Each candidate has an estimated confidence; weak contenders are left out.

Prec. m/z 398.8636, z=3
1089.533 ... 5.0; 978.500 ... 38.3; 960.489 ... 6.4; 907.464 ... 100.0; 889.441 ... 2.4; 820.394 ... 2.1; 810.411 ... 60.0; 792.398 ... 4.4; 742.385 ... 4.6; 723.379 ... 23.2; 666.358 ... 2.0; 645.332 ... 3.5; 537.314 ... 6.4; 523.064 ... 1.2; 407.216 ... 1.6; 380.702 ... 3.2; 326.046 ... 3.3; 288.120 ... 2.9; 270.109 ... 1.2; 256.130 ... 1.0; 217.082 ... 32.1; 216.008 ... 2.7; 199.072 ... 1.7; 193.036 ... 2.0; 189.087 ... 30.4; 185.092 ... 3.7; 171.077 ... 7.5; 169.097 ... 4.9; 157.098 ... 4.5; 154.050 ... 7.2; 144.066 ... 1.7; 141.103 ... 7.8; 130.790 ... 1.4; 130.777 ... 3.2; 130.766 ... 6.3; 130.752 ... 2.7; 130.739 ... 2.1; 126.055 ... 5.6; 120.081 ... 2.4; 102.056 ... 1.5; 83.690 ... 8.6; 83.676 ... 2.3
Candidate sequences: {"SEAPSGESRKF": 0.99}
Modifications: none
Chemical formula: C50H79N15O19
Mass error: +1.1 ppm
Bonds covered: 6 of 10
Residues whose order the peaks leave open: S1-E2, S8-F11
Ions assigned:
ion	m/z
y8	907.464
y7	810.411
y9	978.500
b2	217.082
a2	189.087
y6	723.379
internal AP-CO	141.103
y4	537.314
y9-H2O	960.489
y10-H2O	1089.533
internal AP	169.097
internal PS-CO	157.098
y7-H2O	792.398
internal PS	185.092
b3	288.120
F immonium	120.081
y5	666.358
b2-H2O	199.072
E immonium	102.056
b3-H2O	270.109
internal APS	256.130

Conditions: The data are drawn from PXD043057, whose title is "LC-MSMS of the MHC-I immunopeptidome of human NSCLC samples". The sample under study is from Homo sapiens. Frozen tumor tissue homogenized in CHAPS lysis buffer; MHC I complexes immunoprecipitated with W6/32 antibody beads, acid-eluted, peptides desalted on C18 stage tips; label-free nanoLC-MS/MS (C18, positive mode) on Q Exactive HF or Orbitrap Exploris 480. Recorded for this sample: material: lung tumor tissue; clinical group: non-small cell lung carcinoma; extract: MHC class I immunoprecipitation (W6/32), eluted peptides. Undigested sample; no protease applied.